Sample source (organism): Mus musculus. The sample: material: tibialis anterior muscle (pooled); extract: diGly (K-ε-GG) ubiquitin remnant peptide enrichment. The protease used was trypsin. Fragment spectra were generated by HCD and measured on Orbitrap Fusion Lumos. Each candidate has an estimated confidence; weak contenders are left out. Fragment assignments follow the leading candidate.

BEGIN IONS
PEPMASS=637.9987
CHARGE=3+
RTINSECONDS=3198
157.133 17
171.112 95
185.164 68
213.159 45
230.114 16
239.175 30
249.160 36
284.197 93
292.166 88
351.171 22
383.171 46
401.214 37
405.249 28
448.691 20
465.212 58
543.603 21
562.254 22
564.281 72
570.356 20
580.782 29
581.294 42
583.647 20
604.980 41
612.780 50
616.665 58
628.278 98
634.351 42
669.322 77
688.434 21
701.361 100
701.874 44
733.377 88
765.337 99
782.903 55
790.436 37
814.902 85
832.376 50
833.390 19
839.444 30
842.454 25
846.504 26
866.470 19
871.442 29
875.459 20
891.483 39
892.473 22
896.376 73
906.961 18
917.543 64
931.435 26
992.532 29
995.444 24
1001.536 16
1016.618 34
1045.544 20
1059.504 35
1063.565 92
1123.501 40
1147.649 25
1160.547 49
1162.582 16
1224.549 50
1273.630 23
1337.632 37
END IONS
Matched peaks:
| m/z | ion |
|---|---|
| 765.337 | y6 |
| 628.278 | y5 |
| 171.112 | b2 |
| 284.197 | b3 |
| 292.166 | internal YK |
| 733.377 | y13++ |
| 814.902 | y14++ |
| 669.322 | y12++ |
| 896.376 | y7 |
| 564.281 | y5-CH4SO |
| 917.543 | b9 |
| 465.212 | y4 |
| 616.665 | precursor-CH4SO+++ |
| 782.903 | y14-CH4SO++ |
| 1224.549 | y11 |
| 832.376 | y7-CH4SO |
| 612.780 | y11++ |
| 1160.547 | y11-CH4SO |
| 383.171 | y6++ |
| 581.294 | y15+++ |
| 634.351 | b12-NH3++ |
| 604.980 | y16+++ |
| 1123.501 | y10 |
| 1337.632 | y12 |
| 401.214 | y4-CH4SO |
| 1059.504 | y10-CH4SO |
| 1016.618 | b10 |
| 839.444 | y15-CH4SO++ |
| 580.782 | y11-CH4SO++ |
| 871.442 | y15++ |
| 405.249 | internal IYK |
| 846.504 | b8 |
| 1147.649 | b11 |
| 995.444 | y8 |
| 1273.630 | y12-CH4SO |
| 351.171 | y6-CH4SO++ |
| 562.254 | y10++ |
| 543.603 | y14+++ |
| 688.434 | b6 |
| 448.691 | y7++ |
| 906.961 | y16++ |
| 230.114 | internal TGA |
Possible identities:
  VAIYKLTGAVMHYGNM[Oxidation]K 99%
Modifications: oxidation on M16; Elemental formula: C86H138N22O23S2; Calculated monoisotopic mass: 1910.9747 Da; Error: -0.2 ppm; Intensity explained: 73%; Cleavages seen: 13 of 16; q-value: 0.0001; Residues whose order the peaks leave open: G14-K17